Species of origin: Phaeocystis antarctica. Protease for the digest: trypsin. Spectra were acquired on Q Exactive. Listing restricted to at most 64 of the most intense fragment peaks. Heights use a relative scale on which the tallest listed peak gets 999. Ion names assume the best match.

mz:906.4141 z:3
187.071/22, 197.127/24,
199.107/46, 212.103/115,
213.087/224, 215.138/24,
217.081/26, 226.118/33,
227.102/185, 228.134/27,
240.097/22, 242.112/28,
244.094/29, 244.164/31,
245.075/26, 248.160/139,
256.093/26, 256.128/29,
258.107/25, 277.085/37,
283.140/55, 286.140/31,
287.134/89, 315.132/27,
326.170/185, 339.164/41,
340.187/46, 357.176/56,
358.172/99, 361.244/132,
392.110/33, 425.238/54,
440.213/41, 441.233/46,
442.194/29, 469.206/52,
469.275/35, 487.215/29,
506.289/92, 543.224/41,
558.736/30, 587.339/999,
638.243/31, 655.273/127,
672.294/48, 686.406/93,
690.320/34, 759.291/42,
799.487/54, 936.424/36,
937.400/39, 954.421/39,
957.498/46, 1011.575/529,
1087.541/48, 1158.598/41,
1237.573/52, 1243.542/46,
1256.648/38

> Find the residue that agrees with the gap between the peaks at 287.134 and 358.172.
The spacing comes out at 71.038. That corresponds to alanine (A), residue mass 71.037.

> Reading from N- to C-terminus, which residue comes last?
Lysine, i.e. K.

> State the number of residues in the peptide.
Length: 25 residues.

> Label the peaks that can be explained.
197.127 is internal VP; 199.107 is internal PE-CO; 212.103 is internal NP; 213.087 is internal PD; 215.138 is internal IT; 217.081 is internal TD; 227.102 is internal PE; 245.075 is internal DE; 248.160 is y2; 277.085 is internal EM[+15.9949]; 283.140 is internal ANP; 287.134 is b3; 315.132 is internal NAE; 326.170 is internal PDL; 340.187 is internal PEI; 358.172 is b4; 361.244 is y3; 392.110 is internal DEM[+15.9949]; 425.238 is internal PDLV; 441.233 is internal PEIT; 469.206 is b5-H2O; 487.215 is b5; 506.289 is y9++; 543.224 is internal PNAME; 587.339 is y5; 655.273 is b7-NH3; 672.294 is b7; 686.406 is y6; 799.487 is y7; 936.424 is b10-H2O; 937.400 is b10-NH3; 954.421 is b10; 1011.575 is y9; 1158.598 is y10

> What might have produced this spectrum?
TANAEANPNAMETDEM[+15.9949]PDLVPEITK
Confidence in the match: probable
Other possibilities: TANAEANPNAM[+15.9949]ETDEMPDLVPEITK, outside chance
The fragments leave the site open.